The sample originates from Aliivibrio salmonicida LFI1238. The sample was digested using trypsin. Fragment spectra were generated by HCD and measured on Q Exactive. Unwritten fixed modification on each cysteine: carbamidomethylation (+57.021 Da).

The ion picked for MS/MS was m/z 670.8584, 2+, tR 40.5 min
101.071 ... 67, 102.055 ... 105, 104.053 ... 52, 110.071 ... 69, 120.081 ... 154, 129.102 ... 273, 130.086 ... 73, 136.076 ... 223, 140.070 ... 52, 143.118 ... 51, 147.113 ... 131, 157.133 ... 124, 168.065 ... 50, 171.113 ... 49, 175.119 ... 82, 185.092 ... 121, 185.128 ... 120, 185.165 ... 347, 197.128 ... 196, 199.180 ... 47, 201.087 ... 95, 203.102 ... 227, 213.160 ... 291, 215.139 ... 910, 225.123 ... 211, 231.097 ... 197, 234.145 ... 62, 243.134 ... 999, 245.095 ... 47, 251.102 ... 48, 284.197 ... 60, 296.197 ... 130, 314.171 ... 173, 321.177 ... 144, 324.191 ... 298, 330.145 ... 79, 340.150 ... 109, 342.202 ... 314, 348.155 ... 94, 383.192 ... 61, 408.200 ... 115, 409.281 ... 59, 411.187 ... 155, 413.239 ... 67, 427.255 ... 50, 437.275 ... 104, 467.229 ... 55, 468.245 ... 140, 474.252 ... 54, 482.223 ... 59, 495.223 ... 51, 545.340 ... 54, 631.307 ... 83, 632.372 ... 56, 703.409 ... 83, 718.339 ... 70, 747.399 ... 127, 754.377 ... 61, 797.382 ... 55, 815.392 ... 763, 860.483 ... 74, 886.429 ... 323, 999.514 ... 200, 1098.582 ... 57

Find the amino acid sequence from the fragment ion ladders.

The precursor at m/z 670.8584 with charge 2+ has a neutral mass of 1339.702 Da.

y ladder from the C-terminus, baseline water + proton = 19.018:
y1 147.113: +128.095 = K
y2 234.145: +87.032 = S
y3 321.177: +87.032 = S
y4 468.245: +147.068 = F
y5 631.307: +163.062 = Y
y6 718.339: +87.032 = S
y7 815.392: +97.053 = P
y8 886.429: +71.037 = A
y9 999.514: +113.085 = L/I
y10 1098.582: +99.068 = V
End of the y ladder to MH+: 242.13 = possibly E + L/I, or K + N (order not shown)

For the b series, read from the N-terminus and start from a proton (1.007):
b2 243.134: +242.127 = possibly E + L/I, or K + N (order not shown)
b3 342.202: +99.068 = V

These steps get as far as [242.127 Da]VLAPSYFSSK, leaving the gaps open. Any L could be I.

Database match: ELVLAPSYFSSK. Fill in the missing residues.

242.127 Da is EL, whose residues add up to 242.127.
Total: 1339.702 Da calculated, 1339.702 Da from the precursor.

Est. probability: 99%
Interpreted peaks:
  147.11 y1
  234.15 y2
  321.18 y3
  468.25 y4
  631.31 y5
  718.34 y6
  815.39 y7
  408.20 y7^2+
  886.43 y8
  999.51 y9
  1098.58 y10
  243.13 b2
  342.20 b3
  129.10 y1-H2O
  130.09 y1-NH3
  797.38 y7-H2O
  225.12 b2-H2O
  324.19 b3-H2O
  437.28 b4-H2O
  102.06 a1
  215.14 a2
  157.13 int(LA-CO)
  185.09 int(PS)
  185.13 int(LA)
  185.17 int(LV-CO)
  213.16 int(LV)
  251.10 int(SY)
  284.20 int(VLA)
  330.15 int(PSY-H2O)
  348.16 int(PSY)
  495.22 int(PSYF)
  120.08 imm(F)
  136.08 imm(Y)